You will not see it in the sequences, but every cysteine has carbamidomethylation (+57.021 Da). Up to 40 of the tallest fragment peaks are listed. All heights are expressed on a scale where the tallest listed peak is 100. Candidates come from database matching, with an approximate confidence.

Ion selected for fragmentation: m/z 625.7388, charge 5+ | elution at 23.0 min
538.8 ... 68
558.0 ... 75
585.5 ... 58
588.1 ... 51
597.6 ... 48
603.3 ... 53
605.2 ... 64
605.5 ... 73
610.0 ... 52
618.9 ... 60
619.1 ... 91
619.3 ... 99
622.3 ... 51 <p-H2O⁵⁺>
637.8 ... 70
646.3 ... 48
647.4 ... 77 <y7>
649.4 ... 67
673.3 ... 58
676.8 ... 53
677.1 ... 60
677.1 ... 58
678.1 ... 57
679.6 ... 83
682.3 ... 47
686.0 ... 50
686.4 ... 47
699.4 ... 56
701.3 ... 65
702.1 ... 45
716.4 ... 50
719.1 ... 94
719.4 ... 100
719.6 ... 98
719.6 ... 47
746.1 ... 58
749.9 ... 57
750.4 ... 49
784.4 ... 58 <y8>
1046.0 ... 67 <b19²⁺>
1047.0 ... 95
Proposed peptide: NHGIHFRVLAKTLRMSGGDHLHSGTVVGK (uncertain)
Measured neutral mass: 3123.658 Da

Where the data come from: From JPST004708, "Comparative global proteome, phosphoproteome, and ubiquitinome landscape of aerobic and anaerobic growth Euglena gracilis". The origin of the sample is Euglena gracilis. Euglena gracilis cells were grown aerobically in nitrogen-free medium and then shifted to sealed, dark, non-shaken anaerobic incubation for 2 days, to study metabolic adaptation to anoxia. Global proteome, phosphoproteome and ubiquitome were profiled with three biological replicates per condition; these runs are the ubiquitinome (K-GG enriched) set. Experimental condition: strain: NIES-48; material: cells; treatment: anaerobic (sealed, dark, no shaking, 2 days); medium: nitrogen-free modified Cramer-Myers medium pH 3.5; extract: K-epsilon-GG ubiquitin remnant peptide enrichment; method: timsTOF HT, 60 min gradient, DDA. The proteins had been digested by trypsin. Fragment tolerance: 0.5 m/z.